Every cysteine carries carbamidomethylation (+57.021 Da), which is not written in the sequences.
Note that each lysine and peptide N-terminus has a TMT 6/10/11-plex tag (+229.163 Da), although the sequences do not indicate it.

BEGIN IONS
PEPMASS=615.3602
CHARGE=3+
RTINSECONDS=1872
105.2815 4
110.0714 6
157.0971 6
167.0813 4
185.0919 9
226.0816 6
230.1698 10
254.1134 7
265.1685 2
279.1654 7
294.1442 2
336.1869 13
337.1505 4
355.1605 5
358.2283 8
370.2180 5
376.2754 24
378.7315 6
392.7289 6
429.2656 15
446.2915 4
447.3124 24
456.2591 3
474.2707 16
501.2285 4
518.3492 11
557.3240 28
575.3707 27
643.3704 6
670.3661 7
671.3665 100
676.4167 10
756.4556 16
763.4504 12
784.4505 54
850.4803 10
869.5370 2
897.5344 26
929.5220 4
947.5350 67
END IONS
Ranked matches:
* GAAQNIIPSSTGAAK (confidence 99%)
Error: +1.0 ppm
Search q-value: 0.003
Neutral mass: 1843.059 Da
Peak identities:
PS-CO internal	157.0971
PS-H2O internal	167.0813
PS internal	185.0919
whole tag	230.1698
b_2	358.2283
y_1	376.2754
b_3	429.2656
y_2	447.3124
y_8²⁺	474.2707
PSSTGA internal	501.2285
y_3	518.3492
b_4	557.3240
y_4	575.3707
a_5	643.3704
b_5	671.3665
y_5	676.4167
a_6	756.4556
y_6	763.4504
b_6	784.4505
y_7	850.4803
a_7	869.5370
b_7	897.5344
y_8-H2O	929.5220
y_8	947.5350

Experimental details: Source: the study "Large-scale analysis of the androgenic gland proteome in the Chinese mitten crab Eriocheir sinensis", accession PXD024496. The sample was taken from Eriocheir sinensis. Sample details: material: androgenic gland. Proteolysis: trypsin. Precursors were fragmented using HCD; instrument: Q Exactive HF.